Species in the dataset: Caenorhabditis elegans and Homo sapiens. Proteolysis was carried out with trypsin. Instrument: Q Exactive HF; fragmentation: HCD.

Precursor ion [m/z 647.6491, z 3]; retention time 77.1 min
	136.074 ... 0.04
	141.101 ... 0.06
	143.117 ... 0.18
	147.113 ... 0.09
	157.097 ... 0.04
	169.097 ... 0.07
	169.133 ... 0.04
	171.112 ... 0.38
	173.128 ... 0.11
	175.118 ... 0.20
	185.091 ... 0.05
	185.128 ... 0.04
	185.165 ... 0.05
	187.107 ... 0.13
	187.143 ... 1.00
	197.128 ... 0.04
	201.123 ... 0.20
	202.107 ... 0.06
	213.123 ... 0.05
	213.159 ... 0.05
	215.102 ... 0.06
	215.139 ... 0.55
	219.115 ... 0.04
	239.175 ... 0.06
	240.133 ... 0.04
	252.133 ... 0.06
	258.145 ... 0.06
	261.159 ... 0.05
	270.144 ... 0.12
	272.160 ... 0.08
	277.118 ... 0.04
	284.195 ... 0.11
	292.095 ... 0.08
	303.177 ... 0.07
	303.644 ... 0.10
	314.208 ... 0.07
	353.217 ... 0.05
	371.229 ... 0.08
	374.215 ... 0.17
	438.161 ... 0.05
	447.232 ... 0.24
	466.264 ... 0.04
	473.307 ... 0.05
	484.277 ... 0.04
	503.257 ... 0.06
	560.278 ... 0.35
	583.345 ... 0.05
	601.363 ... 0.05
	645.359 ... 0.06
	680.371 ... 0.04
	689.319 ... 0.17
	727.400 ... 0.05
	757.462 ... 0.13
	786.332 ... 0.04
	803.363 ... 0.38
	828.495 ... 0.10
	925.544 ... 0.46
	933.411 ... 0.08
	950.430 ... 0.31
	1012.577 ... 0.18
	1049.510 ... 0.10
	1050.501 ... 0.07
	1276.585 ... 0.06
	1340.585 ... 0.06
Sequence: TLVSTVGSM[Oxidation]VFNEGEAQR
Match confidence: near certain, 99%
PTMs: oxidation on M9
Molecular formula: C81H133N23O30S
Monoisotopic mass: 1939.9309 Da
Mass error: -2.8 ppm
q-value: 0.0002
Protein match: Ribosome-binding protein 1 (RRBP1, Q9P2E9)
Observed mass: 1939.925 Da
Stretches of unproven order: T1-L2, S4-V6, G7-V10
Fragment assignments:
	136.074 ... 0.04 ?
	141.101 ... 0.06 ?
	143.117 ... 0.18 ?
	147.113 ... 0.09 ?
	157.097 ... 0.04 int(VG)
	169.097 ... 0.07 int(VS-H2O)
	169.133 ... 0.04 ?
	171.112 ... 0.38 ?
	173.128 ... 0.11 int(TV-CO)
	175.118 ... 0.20 y1
	185.091 ... 0.05 ?
	185.128 ... 0.04 ?
	185.165 ... 0.05 int(LV-CO)
	187.107 ... 0.13 int(VS)
	187.143 ... 1.00 a2
	197.128 ... 0.04 b2-H2O
	201.123 ... 0.20 int(TV)
	202.107 ... 0.06 ?
	213.123 ... 0.05 ?
	213.159 ... 0.05 int(LV)
	215.102 ... 0.06 ?
	215.139 ... 0.55 b2
	219.115 ... 0.04 ?
	239.175 ... 0.06 ?
	240.133 ... 0.04 int(TVG-H2O)
	252.133 ... 0.06 y4^2
	258.145 ... 0.06 int(TVG)
	261.159 ... 0.05 ?
	270.144 ... 0.12 ?
	272.160 ... 0.08 ?
	277.118 ... 0.04 ?
	284.195 ... 0.11 ?
	292.095 ... 0.08 int(GSM[Oxidation])
	303.177 ... 0.07 y2
	303.644 ... 0.10 ?
	314.208 ... 0.07 b3
	353.217 ... 0.05 ?
	371.229 ... 0.08 ?
	374.215 ... 0.17 y3
	438.161 ... 0.05 ?
	447.232 ... 0.24 ?
	466.264 ... 0.04 ?
	473.307 ... 0.05 ?
	484.277 ... 0.04 b5-H2O
	503.257 ... 0.06 y4
	560.278 ... 0.35 y5
	583.345 ... 0.05 b6-H2O
	601.363 ... 0.05 ?
	645.359 ... 0.06 ?
	680.371 ... 0.04 ?
	689.319 ... 0.17 y6
	727.400 ... 0.05 b8-H2O
	757.462 ... 0.13 ?
	786.332 ... 0.04 y7-NH3
	803.363 ... 0.38 y7
	828.495 ... 0.10 ?
	925.544 ... 0.46 ?
	933.411 ... 0.08 y8-NH3
	950.430 ... 0.31 y8
	1012.577 ... 0.18 ?
	1049.510 ... 0.10 ?
	1050.501 ... 0.07 ?
	1276.585 ... 0.06 y12-CH4SO
	1340.585 ... 0.06 y12